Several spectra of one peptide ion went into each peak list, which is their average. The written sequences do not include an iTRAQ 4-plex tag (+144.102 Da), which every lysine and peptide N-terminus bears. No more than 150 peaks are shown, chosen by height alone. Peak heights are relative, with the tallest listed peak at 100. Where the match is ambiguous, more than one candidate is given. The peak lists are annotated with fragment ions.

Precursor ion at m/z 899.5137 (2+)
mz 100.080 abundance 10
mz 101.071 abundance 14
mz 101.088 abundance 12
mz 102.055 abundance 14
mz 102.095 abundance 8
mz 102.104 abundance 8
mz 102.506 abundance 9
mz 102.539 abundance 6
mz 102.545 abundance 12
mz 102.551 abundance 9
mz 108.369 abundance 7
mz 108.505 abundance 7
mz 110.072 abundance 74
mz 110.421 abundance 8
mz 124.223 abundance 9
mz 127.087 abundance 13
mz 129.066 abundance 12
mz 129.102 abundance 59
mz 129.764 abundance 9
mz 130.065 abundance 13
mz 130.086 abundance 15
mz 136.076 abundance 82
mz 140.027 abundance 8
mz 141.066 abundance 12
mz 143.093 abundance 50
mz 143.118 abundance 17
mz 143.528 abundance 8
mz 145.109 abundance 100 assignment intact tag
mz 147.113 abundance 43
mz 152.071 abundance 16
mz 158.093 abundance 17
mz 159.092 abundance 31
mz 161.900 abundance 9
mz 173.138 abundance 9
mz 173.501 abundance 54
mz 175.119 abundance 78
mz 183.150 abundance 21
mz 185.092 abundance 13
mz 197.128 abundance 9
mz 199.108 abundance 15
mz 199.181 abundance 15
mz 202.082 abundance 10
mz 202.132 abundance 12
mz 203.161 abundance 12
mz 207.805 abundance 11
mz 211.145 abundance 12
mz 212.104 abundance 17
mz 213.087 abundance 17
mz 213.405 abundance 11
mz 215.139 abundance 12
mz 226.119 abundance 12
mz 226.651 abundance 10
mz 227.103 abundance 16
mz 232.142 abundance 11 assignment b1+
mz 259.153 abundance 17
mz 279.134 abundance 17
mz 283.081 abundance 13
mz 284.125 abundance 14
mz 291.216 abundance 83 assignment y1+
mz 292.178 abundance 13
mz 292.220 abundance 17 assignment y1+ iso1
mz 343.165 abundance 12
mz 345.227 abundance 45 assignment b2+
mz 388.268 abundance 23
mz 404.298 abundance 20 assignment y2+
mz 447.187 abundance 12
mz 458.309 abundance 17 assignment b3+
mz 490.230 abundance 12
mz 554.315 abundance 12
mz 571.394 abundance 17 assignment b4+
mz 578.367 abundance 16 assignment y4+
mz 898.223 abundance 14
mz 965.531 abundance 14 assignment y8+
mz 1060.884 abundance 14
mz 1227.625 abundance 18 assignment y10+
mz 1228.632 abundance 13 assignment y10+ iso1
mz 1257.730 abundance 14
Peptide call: SLILFDSSNVSSLK, probability 99%
Formula: C75[13C]6H136N18[15N]2O25
Theoretical neutral mass: 1797.0127 Da
Explained intensity: 24%

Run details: Taxonomy: Plasmodium falciparum. Ion dissociation was performed by HCD.